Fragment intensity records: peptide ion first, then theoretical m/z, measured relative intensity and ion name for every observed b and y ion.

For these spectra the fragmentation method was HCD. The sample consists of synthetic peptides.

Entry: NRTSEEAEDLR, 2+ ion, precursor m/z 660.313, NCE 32
175.119 99 y1
271.151 29 b2
288.203 999 y2
403.230 39 y3
516.715 11 b9(2+)
588.274 29 b5
603.310 45 y5
717.316 43 b6
732.352 33 y6
788.353 21 b7
861.395 13 y7
917.396 45 b8
948.427 41 y8
1032.423 739 b9
1049.475 74 y9
1145.507 26 b10

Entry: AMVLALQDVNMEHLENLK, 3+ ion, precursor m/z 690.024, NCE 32
147.113 140 y1
203.085 999 b2
260.197 74 y2
302.153 591 b3
374.240 117 y3
377.216 18 y6(2+)
415.237 101 b4
486.274 100 b5
503.282 144 y4
507.258 20 y8(2+)
564.279 59 y9(2+)
599.359 24 b6
613.814 83 y10(2+)
616.366 123 y5
671.327 157 y11(2+)
726.852 342 b13(2+)
735.356 227 y12(2+)
753.425 182 y6
783.394 48 b14(2+)
791.898 322 y13(2+)
827.417 360 y14(2+)
842.444 19 b8
882.468 130 y7
883.959 201 y15(2+)
933.493 72 y16(2+)
1013.508 107 y8
1127.551 264 y9
1226.620 89 y10
1341.647 168 y11
1452.697 40 b13
1469.705 58 y12
1582.789 17 y13

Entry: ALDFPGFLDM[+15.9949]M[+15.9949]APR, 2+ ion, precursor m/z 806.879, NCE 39
175.119 107 y1
185.128 631 b2
272.172 383 y2
300.155 999 b3
343.209 117 y3
433.199 21 y7(2+)
490.244 46 y4
583.770 63 y10(2+)
601.298 21 b6
637.280 87 y5
752.307 108 y6
865.391 69 y7
1069.480 83 y9
1166.533 54 y10

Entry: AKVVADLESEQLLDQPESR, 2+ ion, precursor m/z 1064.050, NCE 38
175.119 137 y1
200.139 386 b2
262.151 315 y2
299.208 257 b3
398.276 90 b4
488.246 314 y4
616.305 999 y5
731.332 135 y6
844.416 131 y7
957.500 115 y8
1085.559 157 y9
1214.601 127 y10
1301.633 288 y11
1430.676 200 y12
1543.760 182 y13
1658.787 126 y14
1729.824 187 y15
1828.892 122 y16

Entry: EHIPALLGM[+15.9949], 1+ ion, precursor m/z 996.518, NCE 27
166.053 13 y1
223.075 21 y2
267.109 123 b2
336.159 59 y3
380.193 316 b3
449.243 46 y4
477.246 5 b4
520.280 20 y5
548.283 103 b5
617.333 999 y6
661.367 222 b6
730.417 116 y7
774.451 210 b7
831.472 64 b8
867.476 12 y8

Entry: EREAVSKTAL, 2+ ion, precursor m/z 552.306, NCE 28
132.102 85 y1
203.139 195 y2
286.151 33 b2
304.187 215 y3
400.717 38 b7(2+)
432.282 53 y4
451.241 739 b8(2+)
486.231 42 b4
486.759 715 b9(2+)
487.785 228 y9(2+)
519.314 101 y5
585.299 442 b5
618.382 37 y6
672.331 275 b6
800.426 999 b7
818.462 45 y8
901.474 75 b8

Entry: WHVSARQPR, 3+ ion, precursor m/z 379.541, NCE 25
136.589 3 y2(2+)
175.119 20 y1
200.619 1 y3(2+)
272.172 36 y2
278.669 3 y4(2+)
314.188 12 y5(2+)
324.146 166 b2
357.704 149 y6(2+)
369.196 7 b6(2+)
400.230 25 y3
407.238 955 y7(2+)
423.214 18 b3
433.225 4 b7(2+)
475.768 999 y8(2+)
481.751 4 b8(2+)
510.246 1 b4
581.283 2 b5
627.369 2 y5
714.401 6 y6
813.469 2 y7

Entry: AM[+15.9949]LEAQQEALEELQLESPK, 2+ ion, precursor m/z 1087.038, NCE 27
219.080 624 b2
244.166 413 y2
331.198 637 y3
332.164 459 b3
460.240 313 y4
461.206 471 b4
532.244 311 b5
573.324 442 y5
660.302 200 b6
701.383 358 y6
788.361 287 b7
814.467 332 y7
917.403 276 b8
943.509 364 y8
978.002 155 y17(2+)
988.440 325 b9
1072.552 860 y9
1101.525 260 b10
1185.636 727 y10
1256.673 965 y11
1385.716 999 y12
1513.774 854 y13
1641.833 448 y14
1712.870 623 y15
1713.836 434 b15
1841.913 208 y16
1842.879 145 b16
1954.997 137 y17

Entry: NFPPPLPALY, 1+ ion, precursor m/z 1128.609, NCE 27
262.119 12 b2
295.165 6 y2
359.171 45 b3
456.224 8 b4
463.255 67 y4
553.277 6 b5
666.361 41 b6
673.392 38 y6
770.445 176 y7
834.451 9 b8
867.497 999 y8
947.535 20 b9
1014.566 28 y9

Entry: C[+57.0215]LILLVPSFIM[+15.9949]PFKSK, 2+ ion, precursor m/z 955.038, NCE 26
147.113 37 y1
274.122 149 b2
387.206 272 b3
500.290 262 b4
613.374 282 b5
712.443 310 b6
761.939 68 y13(2+)
1197.634 999 y10
1296.702 222 y11
1409.786 66 y12

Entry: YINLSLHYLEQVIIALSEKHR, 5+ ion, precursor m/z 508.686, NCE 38
175.119 325 y1
277.155 285 b2
312.178 271 y2
328.677 205 y5(2+)
385.219 397 y6(2+)
391.198 197 b3
420.738 649 y7(2+)
421.232 268 b7(2+)
440.273 190 y3
477.280 575 y8(2+)
533.822 247 y9(2+)
569.315 135 y4
656.347 999 y5
769.432 417 y6
840.469 716 y7
841.457 476 b7

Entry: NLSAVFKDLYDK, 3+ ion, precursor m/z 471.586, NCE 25
147.113 46 y1
213.105 2 y3(2+)
228.134 97 b2
262.140 36 y2
269.647 4 y4(2+)
315.166 5 b3
327.161 5 y5(2+)
386.203 2 b4
391.208 44 y6(2+)
425.203 74 y3
464.742 250 y7(2+)
485.272 3 b5
514.277 161 y8(2+)
538.287 48 y4
549.795 166 y9(2+)
593.311 999 y10(2+)
632.340 2 b6
633.822 3 b11(2+)
649.853 184 y11(2+)
653.314 85 y5
781.409 43 y6
875.462 2 b8
928.477 78 y7
1027.546 20 y8
1098.583 5 y9

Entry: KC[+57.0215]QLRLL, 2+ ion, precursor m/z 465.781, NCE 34
132.102 27 y1
245.186 30 y2
289.133 65 b2
343.692 80 b5(2+)
400.234 31 b6(2+)
401.287 76 y3
401.734 30 y6(2+)
417.191 11 b3
514.371 141 y4
530.276 16 b4
642.430 423 y5
686.377 12 b5
799.461 4 b6
802.460 999 y6